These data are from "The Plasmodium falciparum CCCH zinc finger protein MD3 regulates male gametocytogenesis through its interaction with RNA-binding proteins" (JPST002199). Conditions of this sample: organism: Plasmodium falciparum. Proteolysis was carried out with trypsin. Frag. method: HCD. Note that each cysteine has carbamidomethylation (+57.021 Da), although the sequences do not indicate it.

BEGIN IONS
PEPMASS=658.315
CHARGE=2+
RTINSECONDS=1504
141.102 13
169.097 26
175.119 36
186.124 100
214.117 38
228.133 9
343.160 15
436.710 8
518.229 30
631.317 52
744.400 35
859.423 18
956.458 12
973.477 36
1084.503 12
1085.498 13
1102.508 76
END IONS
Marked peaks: 186.124 a2 | 1102.508 y9 | 631.317 y5 | 214.117 b2 | 973.477 y8 | 175.119 y1 | 744.400 y6 | 518.229 y4 | 859.423 y7 | 343.160 b3 | 1085.498 y9-17 | 1084.503 y9-18 | 228.133 int(LN)
Proposed sequence: NVENDLLNNDR, probability 99%
Modifications: none
Molecular formula: C52H86N18O22
Calculated monoisotopic mass: 1314.6164 Da
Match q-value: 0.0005
Precursor neutral mass: 1314.615 Da
Order not shown by the fragments: N1-V2, N8-D10